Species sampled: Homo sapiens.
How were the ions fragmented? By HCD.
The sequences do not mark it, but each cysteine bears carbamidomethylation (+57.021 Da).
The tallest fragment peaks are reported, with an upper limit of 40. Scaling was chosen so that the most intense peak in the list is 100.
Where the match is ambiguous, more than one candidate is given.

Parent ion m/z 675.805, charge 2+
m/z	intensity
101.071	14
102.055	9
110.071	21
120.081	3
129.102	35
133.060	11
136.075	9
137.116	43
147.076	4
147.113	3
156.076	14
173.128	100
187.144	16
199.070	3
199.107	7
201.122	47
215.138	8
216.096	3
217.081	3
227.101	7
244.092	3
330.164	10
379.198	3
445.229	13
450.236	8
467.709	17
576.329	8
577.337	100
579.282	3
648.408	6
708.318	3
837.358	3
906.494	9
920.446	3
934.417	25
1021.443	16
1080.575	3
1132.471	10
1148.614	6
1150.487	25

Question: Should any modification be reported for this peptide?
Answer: No, none to report.

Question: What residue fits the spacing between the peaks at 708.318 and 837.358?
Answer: Difference 129.040, in line with glutamate (E) (residue mass 129.043).

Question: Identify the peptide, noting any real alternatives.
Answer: TVESPEEEAMTK - very high

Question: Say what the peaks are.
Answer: 102.055 is immonium E; 129.102 is y1-18; 147.113 is y1; 173.128 is a2; 199.070 is internal ES-18; 199.107 is internal PE-28; 201.122 is b2; 217.081 is internal ES; 227.101 is internal PE; 330.164 is b3; 379.198 is y3; 450.236 is y4; 467.709 is y8^2; 579.282 is y5; 708.318 is y6; 837.358 is y7; 934.417 is y8; 1021.443 is y9; 1132.471 is y10-18; 1150.487 is y10

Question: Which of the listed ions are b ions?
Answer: b2 and b3.

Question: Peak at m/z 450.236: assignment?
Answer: You are looking at y4 at m/z 450.236, which corresponds to the last 4 residues (AMTK), charge 1+.

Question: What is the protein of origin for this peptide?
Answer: Protein AHNAK2 (AHNAK2, Q8IVF2), residues 5172 to 5183.

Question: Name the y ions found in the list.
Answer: y1, y3, y4, y5, y6, y7, y8, y9 and y10.